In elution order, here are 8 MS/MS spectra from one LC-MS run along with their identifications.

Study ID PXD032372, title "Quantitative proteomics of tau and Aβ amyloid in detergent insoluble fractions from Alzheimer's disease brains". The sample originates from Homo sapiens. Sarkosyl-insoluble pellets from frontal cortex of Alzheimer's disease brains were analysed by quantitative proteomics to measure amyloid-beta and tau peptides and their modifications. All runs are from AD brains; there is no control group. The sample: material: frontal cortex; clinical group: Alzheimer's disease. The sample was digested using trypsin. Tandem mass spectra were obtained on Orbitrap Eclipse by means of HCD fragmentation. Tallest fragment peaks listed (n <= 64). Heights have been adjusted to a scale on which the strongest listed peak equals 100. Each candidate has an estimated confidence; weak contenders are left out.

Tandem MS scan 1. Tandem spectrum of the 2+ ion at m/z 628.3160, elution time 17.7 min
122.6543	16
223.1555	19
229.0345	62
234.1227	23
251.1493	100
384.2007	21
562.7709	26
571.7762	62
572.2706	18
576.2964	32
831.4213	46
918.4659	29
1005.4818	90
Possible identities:
  LHSSPASPSSASK 0.90
Elemental formula: C52H86N16O20
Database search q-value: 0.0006
From protein: Protein bassoon (BSN, Q9UPA5)
Order not shown by the fragments: P5-S7, P8-K13
Fragment ions:
a2	223.1555
b2	251.1493
y12-H2O++	562.7709
y12++	571.7762
y6	576.2964
y9	831.4213
y10	918.4659
y11	1005.4818

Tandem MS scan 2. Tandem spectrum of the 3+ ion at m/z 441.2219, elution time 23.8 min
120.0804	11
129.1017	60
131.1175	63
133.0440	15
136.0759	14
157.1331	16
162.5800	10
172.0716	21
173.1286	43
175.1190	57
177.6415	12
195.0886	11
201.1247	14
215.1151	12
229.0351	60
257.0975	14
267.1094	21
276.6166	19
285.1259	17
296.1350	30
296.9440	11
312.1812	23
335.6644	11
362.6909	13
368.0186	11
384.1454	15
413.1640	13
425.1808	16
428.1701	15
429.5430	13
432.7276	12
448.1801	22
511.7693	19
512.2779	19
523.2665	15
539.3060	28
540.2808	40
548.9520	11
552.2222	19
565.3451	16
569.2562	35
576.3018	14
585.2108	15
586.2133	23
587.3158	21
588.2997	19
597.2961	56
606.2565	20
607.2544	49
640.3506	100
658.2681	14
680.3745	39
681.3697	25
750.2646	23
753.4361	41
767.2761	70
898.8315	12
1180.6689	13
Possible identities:
  GGGAGGAGLHFAGHR 0.90
Elemental formula: C56H84N22O16
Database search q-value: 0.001
From protein: Adenomatous polyposis coli protein 2 (APC2, O95996)
Order not shown by the fragments: G6-L9, F11-G13
Fragment ions:
imm(F)	120.0804
b3	172.0716
y1	175.1190
y2	312.1812
y6++	362.6909
y10++	511.7693
y11++	540.2808
y5	587.3158
Probable second peptide in the scan: KMGDHLTNLHR [z=3] - y4 539.3060, b5 569.2562, y5 640.3506, y6 753.4361

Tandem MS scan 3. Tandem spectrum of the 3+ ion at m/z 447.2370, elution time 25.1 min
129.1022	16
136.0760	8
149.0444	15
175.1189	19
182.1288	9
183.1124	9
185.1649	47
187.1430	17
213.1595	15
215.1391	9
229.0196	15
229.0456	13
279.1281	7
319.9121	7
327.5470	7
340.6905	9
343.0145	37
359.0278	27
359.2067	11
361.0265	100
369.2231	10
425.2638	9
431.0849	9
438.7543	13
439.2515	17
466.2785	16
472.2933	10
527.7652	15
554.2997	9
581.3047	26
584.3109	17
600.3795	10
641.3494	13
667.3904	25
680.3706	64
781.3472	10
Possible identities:
  ATLDSDHKLPSR 0.90
Elemental formula: C56H94N18O20
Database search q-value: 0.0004
From protein: Arf-GAP with Rho-GAP domain, ANK repeat and PH domain-containing protein 2 (ARAP2, Q8WZ64)
Order not shown by the fragments: A1-T2, D4-D6, P10-S11
Fragment ions:
y1	175.1189
y3	359.2067
y6++	369.2231
y4	472.2933
y9++	527.7652
y10++	584.3109
y5	600.3795

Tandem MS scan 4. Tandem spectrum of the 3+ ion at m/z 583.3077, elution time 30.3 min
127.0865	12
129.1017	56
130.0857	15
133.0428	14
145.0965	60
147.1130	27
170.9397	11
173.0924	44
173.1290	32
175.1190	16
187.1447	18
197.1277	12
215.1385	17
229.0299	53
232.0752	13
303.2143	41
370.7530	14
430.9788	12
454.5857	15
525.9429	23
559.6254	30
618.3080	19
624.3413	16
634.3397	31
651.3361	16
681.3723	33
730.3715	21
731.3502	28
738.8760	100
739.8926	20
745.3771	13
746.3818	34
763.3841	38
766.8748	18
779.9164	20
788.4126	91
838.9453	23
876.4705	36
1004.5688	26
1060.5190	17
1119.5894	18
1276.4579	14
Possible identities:
  ATVDNKDKLEETSGLK 0.99
Elemental formula: C73H126N20O29
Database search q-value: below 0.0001
From protein: Receptor-type tyrosine-protein phosphatase N2 (PTPRN2, Q92932)
Order not shown by the fragments: E11-L15
Fragment ions:
y1-H2O	129.1017
y1-NH3	130.0857
a2	145.0965
y1	147.1130
b2	173.0924
y14+++	525.9429
y15+++	559.6254
y11++	624.3413
y6	634.3397
y12++	681.3723
y13-NH3++	730.3715
y13++	738.8760
y7-H2O	745.3771
y7	763.3841
y14-NH3++	779.9164
y14++	788.4126
y15++	838.9453
y8	876.4705
y9	1004.5688
y10	1119.5894

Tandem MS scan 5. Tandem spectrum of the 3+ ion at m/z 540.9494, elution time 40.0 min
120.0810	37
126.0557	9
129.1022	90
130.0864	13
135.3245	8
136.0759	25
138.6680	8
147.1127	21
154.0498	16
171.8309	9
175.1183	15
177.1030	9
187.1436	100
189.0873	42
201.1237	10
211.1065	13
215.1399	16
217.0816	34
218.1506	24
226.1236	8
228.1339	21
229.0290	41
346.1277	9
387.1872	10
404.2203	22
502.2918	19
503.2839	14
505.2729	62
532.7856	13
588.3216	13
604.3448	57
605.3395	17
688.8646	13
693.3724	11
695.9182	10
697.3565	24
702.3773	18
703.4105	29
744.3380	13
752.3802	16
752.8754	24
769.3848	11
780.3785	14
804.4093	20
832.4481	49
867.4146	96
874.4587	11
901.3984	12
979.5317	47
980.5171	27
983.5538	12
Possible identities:
  VQGDNKFEVVTTQR 0.99
Elemental formula: C69H113N21O24
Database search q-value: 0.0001
From protein: Arf-GAP with Rho-GAP domain, ANK repeat and PH domain-containing protein 2 (ARAP2, Q8WZ64)
Order not shown by the fragments: V1-Q2, G3-K6, T12-Q13
Fragment ions:
imm(F)	120.0810
y1	175.1183
b2-NH3	211.1065
b2	228.1339
y3	404.2203
y4	505.2729
y5	604.3448
y12++	697.3565
y6	703.4105
y13-H2O++	752.3802
y13-NH3++	752.8754
y7	832.4481
b8-NH3	901.3984
y8	979.5317

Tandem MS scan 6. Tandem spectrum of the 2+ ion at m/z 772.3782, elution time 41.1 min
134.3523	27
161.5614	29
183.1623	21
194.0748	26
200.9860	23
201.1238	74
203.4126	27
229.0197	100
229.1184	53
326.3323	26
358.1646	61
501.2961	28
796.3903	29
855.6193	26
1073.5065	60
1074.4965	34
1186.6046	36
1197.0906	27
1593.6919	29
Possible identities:
  DLEINAEEEPEKK 0.90
Elemental formula: C65H106N16O27
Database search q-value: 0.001
From protein: Ankyrin-3 (ANK3, Q12955)
Order not shown by the fragments: D1-L2, N5-E9, P10-K13
Fragment ions:
a2	201.1238
b2	229.1184
b3	358.1646
y4	501.2961
y9	1073.5065
y10	1186.6046

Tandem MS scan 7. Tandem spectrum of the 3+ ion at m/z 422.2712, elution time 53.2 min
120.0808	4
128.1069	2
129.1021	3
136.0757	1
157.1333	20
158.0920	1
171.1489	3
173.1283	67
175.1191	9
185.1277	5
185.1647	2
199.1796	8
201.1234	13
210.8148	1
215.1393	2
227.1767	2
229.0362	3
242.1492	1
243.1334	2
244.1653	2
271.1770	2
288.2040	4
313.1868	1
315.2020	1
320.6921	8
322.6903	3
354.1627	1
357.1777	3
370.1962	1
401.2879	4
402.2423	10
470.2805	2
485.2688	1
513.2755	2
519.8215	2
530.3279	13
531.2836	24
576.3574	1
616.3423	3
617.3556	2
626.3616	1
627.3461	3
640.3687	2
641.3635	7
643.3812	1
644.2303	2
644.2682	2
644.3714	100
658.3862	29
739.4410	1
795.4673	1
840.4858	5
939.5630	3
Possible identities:
  IIVVTIRPEPK 0.90
Elemental formula: C59H105N15O15
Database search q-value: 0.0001
From protein: Adhesion G protein-coupled receptor B3 (ADGRB3, O60242)
Order not shown by the fragments: R7-E9, P10-K11
Fragment ions:
y1-H2O	129.1021
a2	199.1796
b2	227.1767
y2	244.1653
y8++	470.2805
y9++	519.8215
y10++	576.3574
y5	626.3616
y6	739.4410
y7	840.4858
y8	939.5630
Probable second peptide in the scan: ALQELLR [z=2] - y1 175.1191, b2 185.1277, y2 288.2040, b3 313.1868, y3 401.2879, y4 530.3279, y5 658.3862

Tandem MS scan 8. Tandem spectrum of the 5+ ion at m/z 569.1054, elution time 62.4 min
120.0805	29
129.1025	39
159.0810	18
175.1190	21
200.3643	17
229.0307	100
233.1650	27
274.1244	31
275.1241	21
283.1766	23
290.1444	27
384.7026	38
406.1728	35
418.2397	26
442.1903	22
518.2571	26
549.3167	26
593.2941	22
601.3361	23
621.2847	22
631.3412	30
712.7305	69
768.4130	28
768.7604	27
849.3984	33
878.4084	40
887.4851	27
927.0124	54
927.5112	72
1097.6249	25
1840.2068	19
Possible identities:
  EPASGPPAPGKPPHISSHPLLQDLAATR 0.90
Elemental formula: C126H201N37O38
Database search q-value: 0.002
From protein: Centrosomal protein of 170 kDa protein B (CEP170B, Q9Y4F5)
Order not shown by the fragments: E1-G5, P7-K11, P12-H18, P19-L20, L21-L24, A25-T27
Fragment ions:
y1	175.1190
internal PGK	283.1766
y4	418.2397
b5	442.1903
y10++	549.3167
y22+++	768.4130
y8	887.4851
y17++	927.0124
y17++ iso1	927.5112
y10	1097.6249